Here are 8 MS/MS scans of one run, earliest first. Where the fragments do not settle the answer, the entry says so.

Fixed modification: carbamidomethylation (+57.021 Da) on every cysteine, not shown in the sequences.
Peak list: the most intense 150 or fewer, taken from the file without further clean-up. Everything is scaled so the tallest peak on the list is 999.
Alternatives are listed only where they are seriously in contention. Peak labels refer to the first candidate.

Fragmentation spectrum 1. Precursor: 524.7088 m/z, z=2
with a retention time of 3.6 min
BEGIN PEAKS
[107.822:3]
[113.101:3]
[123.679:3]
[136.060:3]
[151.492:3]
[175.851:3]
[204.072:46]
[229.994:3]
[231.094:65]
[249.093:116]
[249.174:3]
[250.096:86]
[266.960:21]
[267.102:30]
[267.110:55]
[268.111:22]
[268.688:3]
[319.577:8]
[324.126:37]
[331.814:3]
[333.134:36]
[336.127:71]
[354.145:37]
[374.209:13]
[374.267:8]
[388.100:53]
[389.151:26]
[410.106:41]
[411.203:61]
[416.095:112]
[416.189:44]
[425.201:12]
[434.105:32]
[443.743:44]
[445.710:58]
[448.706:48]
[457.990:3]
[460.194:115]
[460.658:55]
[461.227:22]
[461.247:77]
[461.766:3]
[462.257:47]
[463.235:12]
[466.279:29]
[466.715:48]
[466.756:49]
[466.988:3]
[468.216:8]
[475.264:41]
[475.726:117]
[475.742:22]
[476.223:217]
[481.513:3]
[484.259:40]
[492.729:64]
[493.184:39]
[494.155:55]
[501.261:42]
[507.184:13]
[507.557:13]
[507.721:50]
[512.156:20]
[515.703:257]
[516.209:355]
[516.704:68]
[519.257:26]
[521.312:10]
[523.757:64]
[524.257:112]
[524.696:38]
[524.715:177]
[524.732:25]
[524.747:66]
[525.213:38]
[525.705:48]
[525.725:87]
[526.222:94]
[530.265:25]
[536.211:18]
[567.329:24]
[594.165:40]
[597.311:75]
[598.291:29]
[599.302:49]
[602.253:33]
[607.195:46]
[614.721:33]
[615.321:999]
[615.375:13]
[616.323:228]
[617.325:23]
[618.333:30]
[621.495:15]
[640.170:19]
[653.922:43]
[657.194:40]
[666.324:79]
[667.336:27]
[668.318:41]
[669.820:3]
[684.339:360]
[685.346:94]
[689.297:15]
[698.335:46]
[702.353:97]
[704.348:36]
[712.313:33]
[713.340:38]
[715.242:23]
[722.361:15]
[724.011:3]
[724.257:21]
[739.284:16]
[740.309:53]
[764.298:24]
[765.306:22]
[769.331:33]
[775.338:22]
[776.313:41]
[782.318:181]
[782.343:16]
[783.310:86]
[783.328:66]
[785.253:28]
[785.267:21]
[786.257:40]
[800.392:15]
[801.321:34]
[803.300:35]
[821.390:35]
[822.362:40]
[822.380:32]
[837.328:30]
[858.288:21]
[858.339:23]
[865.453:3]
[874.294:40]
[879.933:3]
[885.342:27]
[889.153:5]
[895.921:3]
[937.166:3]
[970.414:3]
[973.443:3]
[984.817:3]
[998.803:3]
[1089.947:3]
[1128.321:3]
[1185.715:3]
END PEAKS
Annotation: 267.110 -> b2+, 268.111 -> b2+ isotope, 336.127 -> b3-H3PO4+, 374.209 -> y4+, 411.203 -> y9-H3PO4++, 416.095 -> b3-H2O+, 434.105 -> b3+, 460.194 -> y9++, 461.247 -> y5+, 475.726 -> p-H3PO4++, 515.703 -> p-H2O++, 516.209 -> p-NH3++, 524.715 -> p++, 525.213 -> p++ isotope, 597.311 -> y7-H2O+, 598.291 -> y7-NH3+, 615.321 -> y7+, 616.323 -> y7+ isotope, 617.325 -> y7+ 2nd isotope, 657.194 -> b6-H2O+, 684.339 -> y8-H3PO4+, 685.346 -> y8-H3PO4+ isotope, 764.298 -> y8-H2O+, 765.306 -> y8-H2O+ isotope, 782.318 -> y8+, 783.328 -> y8+ isotope, 785.267 -> b8-H2O+, 821.390 -> y9-H3PO4+, 874.294 -> b9+
Match: EHS(+79.97)PGSGAAR, very strong, 99%

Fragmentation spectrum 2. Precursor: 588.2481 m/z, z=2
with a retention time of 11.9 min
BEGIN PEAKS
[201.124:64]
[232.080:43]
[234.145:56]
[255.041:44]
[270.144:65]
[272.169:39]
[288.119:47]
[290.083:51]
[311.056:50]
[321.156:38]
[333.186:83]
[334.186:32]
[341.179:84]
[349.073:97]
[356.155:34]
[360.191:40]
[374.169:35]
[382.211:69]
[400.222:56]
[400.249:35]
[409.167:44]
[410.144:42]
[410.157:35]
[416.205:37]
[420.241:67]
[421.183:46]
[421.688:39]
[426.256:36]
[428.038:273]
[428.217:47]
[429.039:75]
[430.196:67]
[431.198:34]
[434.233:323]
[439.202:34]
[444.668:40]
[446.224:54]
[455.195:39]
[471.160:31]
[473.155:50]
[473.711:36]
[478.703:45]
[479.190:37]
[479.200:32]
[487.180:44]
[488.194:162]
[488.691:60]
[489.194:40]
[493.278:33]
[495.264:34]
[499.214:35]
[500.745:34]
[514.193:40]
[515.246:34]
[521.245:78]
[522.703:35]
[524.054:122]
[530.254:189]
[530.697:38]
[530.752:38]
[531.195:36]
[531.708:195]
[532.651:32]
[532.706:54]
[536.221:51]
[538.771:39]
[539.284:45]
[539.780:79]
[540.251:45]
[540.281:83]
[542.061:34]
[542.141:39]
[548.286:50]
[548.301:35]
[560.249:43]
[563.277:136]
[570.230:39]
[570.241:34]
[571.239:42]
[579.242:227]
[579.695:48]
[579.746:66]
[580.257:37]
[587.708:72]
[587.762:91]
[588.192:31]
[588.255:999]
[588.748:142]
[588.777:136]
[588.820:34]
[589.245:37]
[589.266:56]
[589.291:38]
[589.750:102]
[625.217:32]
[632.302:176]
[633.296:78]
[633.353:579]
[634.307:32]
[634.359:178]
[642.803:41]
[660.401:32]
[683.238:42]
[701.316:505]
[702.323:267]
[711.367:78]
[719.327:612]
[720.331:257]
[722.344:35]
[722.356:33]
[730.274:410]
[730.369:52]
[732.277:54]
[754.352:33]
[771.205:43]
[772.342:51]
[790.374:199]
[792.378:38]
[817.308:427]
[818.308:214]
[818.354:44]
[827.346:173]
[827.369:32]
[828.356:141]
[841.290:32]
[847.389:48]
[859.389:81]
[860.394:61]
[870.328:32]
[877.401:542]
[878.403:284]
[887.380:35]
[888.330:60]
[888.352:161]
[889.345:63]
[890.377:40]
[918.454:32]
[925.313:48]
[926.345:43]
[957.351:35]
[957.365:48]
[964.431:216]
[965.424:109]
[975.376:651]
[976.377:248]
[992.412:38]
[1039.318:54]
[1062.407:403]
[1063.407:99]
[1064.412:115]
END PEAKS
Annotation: 201.124 -> b2+, 270.144 -> b3-H2O+, 288.119 -> int(ETG), 333.186 -> y3+, 334.186 -> y3+ isotope, 341.179 -> b4-H2O+, 428.217 -> b5-H2O+, 434.233 -> y4+, 439.202 -> y9-H3PO4++, 446.224 -> b5+, 479.190 -> y9-H2O++, 488.194 -> y9++, 488.691 -> y9++ isotope, 489.194 -> y9++ 2nd isotope, 515.246 -> b6-H3PO4+, 522.703 -> y10-H2O++, 531.708 -> y10++, 563.277 -> y5+, 579.242 -> p-H2O++, 579.746 -> p-H2O++ isotope, 632.302 -> y6-H3PO4+, 719.327 -> y7-H3PO4+, 720.331 -> y7-H3PO4+ isotope, 730.274 -> y6+, 790.374 -> y8-H3PO4+, 817.308 -> y7+, 818.308 -> y7+ isotope, 870.328 -> y8-H2O+, 877.401 -> y9-H3PO4+, 878.403 -> y9-H3PO4+ isotope, 888.352 -> y8+, 957.365 -> y9-H2O+, 964.431 -> y10-H3PO4+, 975.376 -> y9+, 976.377 -> y9+ isotope, 1062.407 -> y10+, 1063.407 -> y10+ isotope, 1064.412 -> y10+ 2nd isotope
Match: LSSASS(+79.97)ETGTR, very strong, 99%

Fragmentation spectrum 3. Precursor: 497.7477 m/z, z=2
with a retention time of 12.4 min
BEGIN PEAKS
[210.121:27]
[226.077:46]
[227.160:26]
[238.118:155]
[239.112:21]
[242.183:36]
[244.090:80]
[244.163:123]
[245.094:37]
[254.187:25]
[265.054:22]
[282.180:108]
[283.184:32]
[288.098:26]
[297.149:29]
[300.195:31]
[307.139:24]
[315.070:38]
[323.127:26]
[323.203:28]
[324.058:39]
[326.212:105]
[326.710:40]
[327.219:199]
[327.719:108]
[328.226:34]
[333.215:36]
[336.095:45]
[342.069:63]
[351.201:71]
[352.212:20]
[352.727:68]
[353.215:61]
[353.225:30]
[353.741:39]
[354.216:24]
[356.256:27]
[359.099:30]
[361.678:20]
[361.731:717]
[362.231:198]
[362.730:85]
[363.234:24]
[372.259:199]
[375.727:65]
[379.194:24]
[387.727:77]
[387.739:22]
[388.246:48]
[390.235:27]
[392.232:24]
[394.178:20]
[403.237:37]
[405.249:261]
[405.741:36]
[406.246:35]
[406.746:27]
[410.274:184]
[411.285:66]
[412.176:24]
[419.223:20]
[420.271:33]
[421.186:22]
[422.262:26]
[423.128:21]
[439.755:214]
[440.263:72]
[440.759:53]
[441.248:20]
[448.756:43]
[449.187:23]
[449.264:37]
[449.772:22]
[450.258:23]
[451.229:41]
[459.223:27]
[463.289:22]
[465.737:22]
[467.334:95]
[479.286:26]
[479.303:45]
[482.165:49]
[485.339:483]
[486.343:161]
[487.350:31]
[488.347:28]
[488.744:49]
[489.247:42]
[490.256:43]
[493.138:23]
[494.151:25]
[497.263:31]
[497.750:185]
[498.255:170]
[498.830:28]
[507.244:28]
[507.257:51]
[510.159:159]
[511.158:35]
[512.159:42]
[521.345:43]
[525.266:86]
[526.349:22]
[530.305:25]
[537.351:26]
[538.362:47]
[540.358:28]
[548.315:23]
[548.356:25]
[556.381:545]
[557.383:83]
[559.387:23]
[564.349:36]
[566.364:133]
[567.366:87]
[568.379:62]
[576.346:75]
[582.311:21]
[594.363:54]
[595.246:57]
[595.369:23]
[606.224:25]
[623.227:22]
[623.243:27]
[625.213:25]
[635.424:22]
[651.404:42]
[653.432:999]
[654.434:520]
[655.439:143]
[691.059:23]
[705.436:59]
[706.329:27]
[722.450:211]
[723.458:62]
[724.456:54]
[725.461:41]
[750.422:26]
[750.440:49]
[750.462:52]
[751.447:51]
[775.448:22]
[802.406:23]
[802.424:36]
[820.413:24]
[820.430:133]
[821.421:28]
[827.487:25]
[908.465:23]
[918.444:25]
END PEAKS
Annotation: 242.183 -> int(LK), 244.090 -> b3-H3PO4+, 244.163 -> y2+, 282.180 -> int(PAL), 283.184 -> int(PAL) isotope, 324.058 -> b3-H2O+, 327.219 -> y6++, 327.719 -> y6++ isotope, 336.095 -> int(S(+79.97)PA), 342.069 -> b3+, 361.731 -> y7-H3PO4++, 362.231 -> y7-H3PO4++ isotope, 362.730 -> y7-H3PO4++ 2nd isotope, 363.234 -> y7-H3PO4++ 3rd isotope, 372.259 -> y3+, 405.249 -> y8-H3PO4++, 410.274 -> int(PALK), 412.176 -> b5-H3PO4+, 423.128 -> int(SS(+79.97)PA), 448.756 -> p-H3PO4++, 467.334 -> y4-H2O+, 482.165 -> a5+, 485.339 -> y4+, 486.343 -> y4+ isotope, 487.350 -> y4+ 2nd isotope, 488.744 -> p-H2O++, 489.247 -> p-H2O++ isotope, 497.750 -> p++, 498.255 -> p++ isotope, 510.159 -> b5+, 511.158 -> b5+ isotope, 525.266 -> b6-H3PO4+, 556.381 -> y5+, 557.383 -> y5+ isotope, 595.246 -> a6+, 623.243 -> b6+, 653.432 -> y6+, 654.434 -> y6+ isotope, 655.439 -> y6+ 2nd isotope, 722.450 -> y7-H3PO4+, 723.458 -> y7-H3PO4+ isotope, 724.456 -> y7-H3PO4+ 2nd isotope, 725.461 -> y7-H3PO4+ 3rd isotope, 802.424 -> y7-H2O+, 820.430 -> y7+
Match: SSS(+79.97)PALKPK, very strong, 99%

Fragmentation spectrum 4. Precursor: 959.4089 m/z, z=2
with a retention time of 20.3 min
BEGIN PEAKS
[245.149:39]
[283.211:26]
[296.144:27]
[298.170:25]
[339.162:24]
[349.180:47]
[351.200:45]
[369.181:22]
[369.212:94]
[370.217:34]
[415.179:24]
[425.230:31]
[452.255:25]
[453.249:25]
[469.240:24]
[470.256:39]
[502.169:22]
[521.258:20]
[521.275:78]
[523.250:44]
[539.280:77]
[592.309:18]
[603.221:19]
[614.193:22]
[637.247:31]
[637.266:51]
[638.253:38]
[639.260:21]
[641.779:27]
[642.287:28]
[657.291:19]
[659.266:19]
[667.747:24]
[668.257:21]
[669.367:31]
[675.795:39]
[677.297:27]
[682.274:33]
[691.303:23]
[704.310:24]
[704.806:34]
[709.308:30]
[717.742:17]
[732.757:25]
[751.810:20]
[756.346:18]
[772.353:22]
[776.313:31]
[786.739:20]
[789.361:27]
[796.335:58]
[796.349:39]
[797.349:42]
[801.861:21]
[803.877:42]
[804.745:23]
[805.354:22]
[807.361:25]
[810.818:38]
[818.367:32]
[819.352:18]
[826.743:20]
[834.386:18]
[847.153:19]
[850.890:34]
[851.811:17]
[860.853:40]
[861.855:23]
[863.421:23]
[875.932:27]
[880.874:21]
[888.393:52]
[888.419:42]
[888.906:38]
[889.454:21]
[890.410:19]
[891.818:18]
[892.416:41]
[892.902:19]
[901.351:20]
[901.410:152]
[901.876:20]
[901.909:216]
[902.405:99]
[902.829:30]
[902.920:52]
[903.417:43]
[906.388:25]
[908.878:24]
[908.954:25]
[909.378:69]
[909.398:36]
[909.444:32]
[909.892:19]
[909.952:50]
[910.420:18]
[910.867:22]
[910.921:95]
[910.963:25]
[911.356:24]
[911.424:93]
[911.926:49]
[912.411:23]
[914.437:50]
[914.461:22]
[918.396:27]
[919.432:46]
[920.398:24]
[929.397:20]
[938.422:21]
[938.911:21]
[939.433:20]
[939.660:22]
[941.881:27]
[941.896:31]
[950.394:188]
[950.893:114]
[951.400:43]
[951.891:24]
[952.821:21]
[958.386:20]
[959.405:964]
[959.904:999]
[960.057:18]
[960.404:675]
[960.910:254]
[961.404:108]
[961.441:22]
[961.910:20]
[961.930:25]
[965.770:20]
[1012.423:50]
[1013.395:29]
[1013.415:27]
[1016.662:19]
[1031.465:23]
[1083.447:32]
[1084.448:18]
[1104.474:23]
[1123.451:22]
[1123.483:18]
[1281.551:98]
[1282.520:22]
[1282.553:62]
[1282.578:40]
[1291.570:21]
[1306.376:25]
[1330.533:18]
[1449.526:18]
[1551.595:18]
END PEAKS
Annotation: 298.170 -> b3+, 349.180 -> y3+, 351.200 -> b4-H2O+, 369.212 -> b4+, 370.217 -> b4+ isotope, 452.255 -> b5-H2O+, 470.256 -> b5+, 539.280 -> b6-H3PO4+, 637.266 -> b6+, 675.795 -> y14-H3PO4++, 691.303 -> y7-H2O+, 709.308 -> y7+, 796.349 -> y8+, 810.818 -> y16++, 888.393 -> b9-H2O+, 906.388 -> b9+, 908.878 -> y18++, 909.444 -> b10-H3PO4+, 910.420 -> p-H3PO4++, 911.356 -> y9+, 950.394 -> p-H2O++, 950.893 -> p-H2O++ isotope, 951.400 -> p-H2O++ 2nd isotope, 959.405 -> p++, 959.904 -> p++ isotope, 960.404 -> p++ 2nd isotope, 960.910 -> p++ 3rd isotope, 1012.423 -> y10+, 1083.447 -> y11+, 1084.448 -> y11+ isotope, 1104.474 -> b11-H2O+, 1281.551 -> y13+, 1282.553 -> y13+ isotope, 1551.595 -> b16-H2O+
Match: TPVATS(+79.97)PTATDSTSGDSSR, very strong, 98%

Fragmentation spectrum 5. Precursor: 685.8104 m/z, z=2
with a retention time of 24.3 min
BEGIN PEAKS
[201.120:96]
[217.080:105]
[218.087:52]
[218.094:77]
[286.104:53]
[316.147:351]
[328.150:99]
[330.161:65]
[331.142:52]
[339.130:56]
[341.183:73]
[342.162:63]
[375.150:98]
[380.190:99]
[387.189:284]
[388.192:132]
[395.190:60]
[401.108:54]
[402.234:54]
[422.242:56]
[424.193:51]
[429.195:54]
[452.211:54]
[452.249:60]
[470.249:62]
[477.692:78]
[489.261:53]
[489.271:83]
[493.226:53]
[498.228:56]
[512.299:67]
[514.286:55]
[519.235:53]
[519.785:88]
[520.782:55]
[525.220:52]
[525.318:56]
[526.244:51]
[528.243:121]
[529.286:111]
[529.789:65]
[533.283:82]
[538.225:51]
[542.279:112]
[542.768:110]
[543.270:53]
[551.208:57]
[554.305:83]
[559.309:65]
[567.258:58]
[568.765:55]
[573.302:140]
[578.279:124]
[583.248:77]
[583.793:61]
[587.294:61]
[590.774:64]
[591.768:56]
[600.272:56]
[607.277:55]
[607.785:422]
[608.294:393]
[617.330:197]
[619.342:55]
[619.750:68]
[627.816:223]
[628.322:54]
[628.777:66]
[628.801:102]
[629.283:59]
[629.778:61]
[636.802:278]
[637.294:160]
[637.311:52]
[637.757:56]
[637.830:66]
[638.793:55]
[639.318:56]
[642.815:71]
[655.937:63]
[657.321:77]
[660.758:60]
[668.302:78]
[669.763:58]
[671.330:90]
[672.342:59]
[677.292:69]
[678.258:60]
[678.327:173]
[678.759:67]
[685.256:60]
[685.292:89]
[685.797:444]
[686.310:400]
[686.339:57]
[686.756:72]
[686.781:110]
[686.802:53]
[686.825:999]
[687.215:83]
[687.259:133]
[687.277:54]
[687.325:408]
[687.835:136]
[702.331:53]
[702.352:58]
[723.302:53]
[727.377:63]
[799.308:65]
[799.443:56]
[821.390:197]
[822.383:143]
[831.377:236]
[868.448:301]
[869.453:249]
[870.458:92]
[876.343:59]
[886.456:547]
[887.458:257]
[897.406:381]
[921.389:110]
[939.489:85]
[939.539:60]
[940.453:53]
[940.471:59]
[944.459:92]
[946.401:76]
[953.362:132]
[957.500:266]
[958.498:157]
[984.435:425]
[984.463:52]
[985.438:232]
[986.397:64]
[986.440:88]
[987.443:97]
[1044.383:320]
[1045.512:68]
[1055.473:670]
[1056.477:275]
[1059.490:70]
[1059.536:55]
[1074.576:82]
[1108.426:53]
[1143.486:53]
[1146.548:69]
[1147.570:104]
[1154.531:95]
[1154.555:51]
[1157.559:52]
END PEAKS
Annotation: 217.080 -> b2+, 316.147 -> b3+, 387.189 -> b4+, 388.192 -> b4+ isotope, 402.234 -> y4+, 489.271 -> y5+, 519.235 -> y10-H2O++, 528.243 -> y10++, 568.765 -> y11-H2O++, 617.330 -> y6+, 677.292 -> p-NH3++, 799.443 -> y8-H3PO4+, 886.456 -> y9-H3PO4+, 887.458 -> y9-H3PO4+ isotope, 897.406 -> y8+, 957.500 -> y10-H3PO4+, 958.498 -> y10-H3PO4+ isotope, 984.435 -> y9+, 985.438 -> y9+ isotope, 986.440 -> y9+ 2nd isotope, 987.443 -> y9+ 3rd isotope, 1055.473 -> y10+, 1056.477 -> y10+ isotope, 1154.531 -> y11+
Match: SEVASS(+79.97)LQSSAPK, strong, 95%

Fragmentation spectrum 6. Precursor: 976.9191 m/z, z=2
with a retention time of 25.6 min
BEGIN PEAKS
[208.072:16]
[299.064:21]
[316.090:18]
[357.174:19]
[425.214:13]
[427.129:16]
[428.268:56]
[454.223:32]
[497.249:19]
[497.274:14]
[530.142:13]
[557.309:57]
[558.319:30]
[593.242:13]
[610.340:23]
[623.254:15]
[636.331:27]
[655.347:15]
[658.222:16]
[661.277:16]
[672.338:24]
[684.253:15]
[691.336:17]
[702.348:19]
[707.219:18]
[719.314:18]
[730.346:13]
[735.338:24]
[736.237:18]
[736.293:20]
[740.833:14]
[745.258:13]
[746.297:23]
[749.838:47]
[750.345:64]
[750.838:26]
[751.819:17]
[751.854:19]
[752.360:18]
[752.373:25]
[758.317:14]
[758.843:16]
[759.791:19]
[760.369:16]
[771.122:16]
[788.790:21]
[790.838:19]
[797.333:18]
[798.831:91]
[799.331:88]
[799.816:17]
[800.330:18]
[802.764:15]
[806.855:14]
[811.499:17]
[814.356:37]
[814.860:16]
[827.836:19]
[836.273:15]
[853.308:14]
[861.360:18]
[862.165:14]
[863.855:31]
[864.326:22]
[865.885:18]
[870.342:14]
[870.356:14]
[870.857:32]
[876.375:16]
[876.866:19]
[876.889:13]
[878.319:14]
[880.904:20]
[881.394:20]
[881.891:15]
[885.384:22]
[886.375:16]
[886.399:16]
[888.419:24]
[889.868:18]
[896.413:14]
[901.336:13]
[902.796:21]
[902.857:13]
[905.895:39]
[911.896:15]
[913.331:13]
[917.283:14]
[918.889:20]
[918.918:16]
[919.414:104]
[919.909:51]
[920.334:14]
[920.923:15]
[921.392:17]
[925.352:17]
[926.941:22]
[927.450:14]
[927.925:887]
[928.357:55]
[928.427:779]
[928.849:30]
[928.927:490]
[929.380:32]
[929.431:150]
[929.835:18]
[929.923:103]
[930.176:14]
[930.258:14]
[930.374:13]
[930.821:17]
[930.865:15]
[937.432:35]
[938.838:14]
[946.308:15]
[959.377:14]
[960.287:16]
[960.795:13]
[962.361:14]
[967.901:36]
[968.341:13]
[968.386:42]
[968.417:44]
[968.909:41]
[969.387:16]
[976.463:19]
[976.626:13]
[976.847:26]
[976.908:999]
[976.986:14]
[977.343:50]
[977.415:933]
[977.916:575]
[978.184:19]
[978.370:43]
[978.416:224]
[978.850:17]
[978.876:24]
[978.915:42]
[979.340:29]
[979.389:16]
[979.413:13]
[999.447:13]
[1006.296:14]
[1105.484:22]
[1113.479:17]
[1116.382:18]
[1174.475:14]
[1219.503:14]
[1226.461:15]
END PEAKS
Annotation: 357.174 -> b3+, 428.268 -> y3+, 454.223 -> b4+, 557.309 -> y4+, 636.331 -> b6-H2O+, 672.338 -> y5+, 749.838 -> y13-H3PO4++, 750.345 -> y13-H3PO4++ isotope, 798.831 -> y13++, 799.331 -> y13++ isotope, 814.356 -> y14-H3PO4++, 814.860 -> y14-H3PO4++ isotope, 889.868 -> b15++, 927.925 -> p-H3PO4++, 928.427 -> p-H3PO4++ isotope, 928.927 -> p-H3PO4++ 2nd isotope, 929.431 -> p-H3PO4++ 3rd isotope, 967.901 -> p-H2O++, 968.386 -> y7+, 968.417 -> p-NH3++, 969.387 -> y7+ isotope, 976.908 -> p++, 977.415 -> p++ isotope, 977.916 -> p++ 2nd isotope, 978.416 -> p++ 3rd isotope, 999.447 -> y8-H3PO4+
Match: INEPLSDSES(+79.97)EDERPR, weak, 55% or INEPLS(+79.97)DSESEDERPR, very weak, 30% or INEPLSDS(+79.97)ESEDERPR, very weak, 15%
The site of the modification is ambiguous.

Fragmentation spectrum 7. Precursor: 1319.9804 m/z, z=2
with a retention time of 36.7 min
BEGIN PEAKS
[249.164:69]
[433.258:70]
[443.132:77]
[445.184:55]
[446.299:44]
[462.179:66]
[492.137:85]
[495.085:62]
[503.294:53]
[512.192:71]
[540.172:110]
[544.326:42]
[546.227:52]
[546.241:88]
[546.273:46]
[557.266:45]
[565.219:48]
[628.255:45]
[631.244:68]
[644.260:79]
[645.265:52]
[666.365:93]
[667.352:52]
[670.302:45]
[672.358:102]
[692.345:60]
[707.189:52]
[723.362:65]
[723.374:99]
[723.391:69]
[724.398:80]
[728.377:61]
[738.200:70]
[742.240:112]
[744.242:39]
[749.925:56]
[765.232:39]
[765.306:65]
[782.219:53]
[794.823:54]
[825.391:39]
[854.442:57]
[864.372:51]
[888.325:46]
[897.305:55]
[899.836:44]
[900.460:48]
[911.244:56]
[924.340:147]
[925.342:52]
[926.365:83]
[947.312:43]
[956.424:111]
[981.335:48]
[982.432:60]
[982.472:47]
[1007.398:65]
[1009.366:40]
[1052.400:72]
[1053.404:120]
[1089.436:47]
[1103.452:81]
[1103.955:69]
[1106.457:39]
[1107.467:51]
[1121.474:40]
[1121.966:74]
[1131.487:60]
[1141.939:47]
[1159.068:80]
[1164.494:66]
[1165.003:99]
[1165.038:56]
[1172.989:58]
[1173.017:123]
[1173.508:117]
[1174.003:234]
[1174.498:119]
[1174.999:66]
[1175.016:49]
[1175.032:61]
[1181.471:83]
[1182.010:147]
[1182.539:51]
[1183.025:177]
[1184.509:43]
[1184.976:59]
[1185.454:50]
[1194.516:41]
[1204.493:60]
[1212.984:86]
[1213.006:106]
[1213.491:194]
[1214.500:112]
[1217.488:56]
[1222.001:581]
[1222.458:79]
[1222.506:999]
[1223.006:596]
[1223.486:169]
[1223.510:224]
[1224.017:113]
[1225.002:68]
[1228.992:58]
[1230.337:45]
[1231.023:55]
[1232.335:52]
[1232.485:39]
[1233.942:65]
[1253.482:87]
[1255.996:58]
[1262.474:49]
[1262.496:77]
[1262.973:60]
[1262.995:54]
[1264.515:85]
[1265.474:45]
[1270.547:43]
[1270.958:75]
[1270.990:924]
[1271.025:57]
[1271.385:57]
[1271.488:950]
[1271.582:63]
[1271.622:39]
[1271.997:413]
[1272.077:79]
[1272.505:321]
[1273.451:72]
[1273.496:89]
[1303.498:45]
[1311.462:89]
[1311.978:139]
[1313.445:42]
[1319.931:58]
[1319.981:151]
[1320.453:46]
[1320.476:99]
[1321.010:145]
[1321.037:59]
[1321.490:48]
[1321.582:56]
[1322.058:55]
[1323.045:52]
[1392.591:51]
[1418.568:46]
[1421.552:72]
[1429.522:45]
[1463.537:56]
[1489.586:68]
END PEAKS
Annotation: none made
Match: no peptide assigned

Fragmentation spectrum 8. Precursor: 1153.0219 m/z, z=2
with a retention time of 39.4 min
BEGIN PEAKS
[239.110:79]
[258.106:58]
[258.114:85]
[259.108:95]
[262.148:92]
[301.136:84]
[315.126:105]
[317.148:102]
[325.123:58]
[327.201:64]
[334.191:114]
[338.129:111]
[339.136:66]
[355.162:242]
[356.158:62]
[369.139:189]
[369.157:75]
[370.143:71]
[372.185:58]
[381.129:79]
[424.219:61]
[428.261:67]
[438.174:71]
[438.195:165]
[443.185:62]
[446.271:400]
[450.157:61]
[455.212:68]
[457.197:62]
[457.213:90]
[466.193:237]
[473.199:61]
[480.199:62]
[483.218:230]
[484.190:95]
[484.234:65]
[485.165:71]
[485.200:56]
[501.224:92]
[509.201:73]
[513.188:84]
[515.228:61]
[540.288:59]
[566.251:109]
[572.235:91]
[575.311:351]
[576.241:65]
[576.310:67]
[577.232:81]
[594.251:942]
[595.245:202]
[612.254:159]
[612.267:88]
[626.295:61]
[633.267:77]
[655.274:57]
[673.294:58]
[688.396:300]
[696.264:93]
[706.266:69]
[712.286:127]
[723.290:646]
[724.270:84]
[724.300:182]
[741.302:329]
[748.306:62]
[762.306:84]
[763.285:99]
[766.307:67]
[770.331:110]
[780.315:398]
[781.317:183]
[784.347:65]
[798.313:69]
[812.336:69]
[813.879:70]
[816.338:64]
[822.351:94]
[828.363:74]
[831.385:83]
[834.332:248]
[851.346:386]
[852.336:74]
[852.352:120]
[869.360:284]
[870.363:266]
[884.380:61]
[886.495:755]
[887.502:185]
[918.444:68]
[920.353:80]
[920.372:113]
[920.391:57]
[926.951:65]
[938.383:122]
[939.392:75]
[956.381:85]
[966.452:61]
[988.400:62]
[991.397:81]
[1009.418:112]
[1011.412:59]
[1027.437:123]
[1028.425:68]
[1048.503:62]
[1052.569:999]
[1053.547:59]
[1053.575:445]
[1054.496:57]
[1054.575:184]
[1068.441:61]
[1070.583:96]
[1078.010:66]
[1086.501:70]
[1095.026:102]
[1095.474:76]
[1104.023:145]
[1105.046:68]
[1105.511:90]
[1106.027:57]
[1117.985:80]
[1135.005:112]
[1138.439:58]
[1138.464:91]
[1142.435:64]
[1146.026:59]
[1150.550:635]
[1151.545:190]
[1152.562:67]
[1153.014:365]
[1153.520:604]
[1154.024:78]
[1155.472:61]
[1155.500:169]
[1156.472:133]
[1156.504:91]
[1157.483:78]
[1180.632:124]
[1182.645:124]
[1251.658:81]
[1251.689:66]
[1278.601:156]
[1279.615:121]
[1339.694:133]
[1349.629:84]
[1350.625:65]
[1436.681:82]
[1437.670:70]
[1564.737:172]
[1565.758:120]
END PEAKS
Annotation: 258.106 -> int(EQ), 262.148 -> y2+, 338.129 -> b3-H2O+, 355.162 -> int(PEQ), 428.261 -> y4-H2O+, 443.185 -> int(QQEG), 446.271 -> y4+, 466.193 -> b4-H2O+, 483.218 -> int(PEQQ), 575.311 -> y5+, 576.241 -> int(PS(+79.97)PTL), 576.310 -> y5+ isotope, 594.251 -> b5-H2O+, 595.245 -> b5-NH3+, 612.267 -> b5+, 688.396 -> y6+, 723.290 -> b6-H2O+, 724.270 -> b6-NH3+, 724.300 -> b6-H2O+ isotope, 741.302 -> b6+, 770.331 -> a7+, 780.315 -> b7-H2O+, 781.317 -> b7-H2O+ isotope, 798.313 -> b7+, 851.346 -> b8-H2O+, 852.336 -> b8-NH3+, 852.352 -> b8-H2O+ isotope, 869.360 -> b8+, 870.363 -> b8+ isotope, 886.495 -> y8+, 887.502 -> y8+ isotope, 938.383 -> b9-H2O+, 939.392 -> b9-H2O+ isotope, 956.381 -> b9+, 966.452 -> y19-H2O++, 1009.418 -> b10-H2O+, 1027.437 -> b10+, 1052.569 -> y10-H3PO4+, 1053.575 -> y10-H3PO4+ isotope, 1054.575 -> y10-H3PO4+ 2nd isotope, 1104.023 -> p-H3PO4++, 1138.464 -> b12-NH3+, 1150.550 -> y10+, 1151.545 -> y10+ isotope, 1153.014 -> p++, 1153.520 -> p++ isotope, 1154.024 -> p++ 2nd isotope, 1155.500 -> b12+, 1156.504 -> b12+ isotope, 1180.632 -> y12-H3PO4+, 1251.658 -> y13-H3PO4+, 1278.601 -> y12+, 1349.629 -> y13+, 1350.625 -> y13+ isotope, 1436.681 -> y14+, 1564.737 -> y16+
Match: EPEQQEGASAGAPS(+79.97)PTLELASR, very strong, 99%

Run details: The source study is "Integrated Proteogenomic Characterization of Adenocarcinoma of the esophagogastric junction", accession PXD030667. Taxonomy: Homo sapiens. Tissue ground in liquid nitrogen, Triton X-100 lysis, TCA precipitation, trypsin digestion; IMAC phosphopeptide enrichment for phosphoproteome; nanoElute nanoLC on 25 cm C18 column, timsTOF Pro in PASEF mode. Proteolysis: trypsin.